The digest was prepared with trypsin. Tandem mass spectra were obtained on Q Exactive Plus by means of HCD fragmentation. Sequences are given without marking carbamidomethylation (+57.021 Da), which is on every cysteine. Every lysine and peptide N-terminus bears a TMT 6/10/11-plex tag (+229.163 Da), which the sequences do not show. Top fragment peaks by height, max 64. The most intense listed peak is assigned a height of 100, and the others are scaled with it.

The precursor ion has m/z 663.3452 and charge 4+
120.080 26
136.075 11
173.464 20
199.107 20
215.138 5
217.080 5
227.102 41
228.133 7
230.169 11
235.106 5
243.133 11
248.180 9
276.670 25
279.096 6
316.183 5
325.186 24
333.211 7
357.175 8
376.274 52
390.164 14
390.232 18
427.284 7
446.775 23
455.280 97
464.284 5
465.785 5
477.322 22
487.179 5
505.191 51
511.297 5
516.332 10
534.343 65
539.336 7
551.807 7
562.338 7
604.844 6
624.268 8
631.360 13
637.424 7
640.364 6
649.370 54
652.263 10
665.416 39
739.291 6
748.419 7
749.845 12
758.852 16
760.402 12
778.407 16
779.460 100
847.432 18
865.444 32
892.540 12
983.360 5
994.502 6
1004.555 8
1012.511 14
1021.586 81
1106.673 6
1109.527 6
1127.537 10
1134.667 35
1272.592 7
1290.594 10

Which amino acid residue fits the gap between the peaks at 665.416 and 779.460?
Delta = 114.044; match: asparagine (N) (residue mass 114.043).

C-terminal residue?
Lysine, symbol K.

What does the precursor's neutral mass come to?
2649.352 Da, which is the difference m/z − 1.00728 multiplied by 4.

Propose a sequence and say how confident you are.
GPAPLNLEIPEYDFSEDGTK
Confidence: firm

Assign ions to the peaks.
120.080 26 imm(F)
136.075 11 imm(Y)
173.464 20 none
199.107 20 PE-CO internal
215.138 5 LE-CO internal
217.080 5 SE internal
227.102 41 PE internal
228.133 7 LN internal
230.169 11 cleaved tag
235.106 5 FS internal
243.133 11 LE internal
248.180 9 none
276.670 25 none
279.096 6 YD internal
316.183 5 y4-H2O(2+)
325.186 24 y4(2+)
333.211 7 none
357.175 8 NLE internal
376.274 52 y1
390.164 14 PEY internal
390.232 18 none
427.284 7 a3
446.775 23 none
455.280 97 b3
464.284 5 none
465.785 5 none
477.322 22 y2
487.179 5 none
505.191 51 PEYD internal
511.297 5 none
516.332 10 y3-H2O
534.343 65 y3
539.336 7 none
551.807 7 none
562.338 7 none
604.844 6 none
624.268 8 none
631.360 13 y4-H2O
637.424 7 a5
640.364 6 none
649.370 54 y4
652.263 10 PEYDF internal
665.416 39 b5
739.291 6 PEYDFS internal
748.419 7 none
749.845 12 y11-H2O(2+)
758.852 16 y11(2+)
760.402 12 y5-H2O
778.407 16 y5
779.460 100 b6
847.432 18 y6-H2O
865.444 32 y6
892.540 12 b7
983.360 5 none
994.502 6 y7-H2O
1004.555 8 b8-NH3
1012.511 14 y7
1021.586 81 b8
1106.673 6 a9
1109.527 6 y8-H2O
1127.537 10 y8
1134.667 35 b9
1272.592 7 y9-H2O
1290.594 10 y9

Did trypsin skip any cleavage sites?
None were missed.

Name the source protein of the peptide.
Cytochrome b-c1 complex subunit Rieske, mitochondrial (CTHT_0036520, G0S7E0, Chaetomium thermophilum), residues 212 to 231.

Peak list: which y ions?
y1, y2, y3, y4, y5, y6, y7, y8, y9 and y11.

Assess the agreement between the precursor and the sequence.
Error in ppm: -2.4 (calculated m/z 663.3468).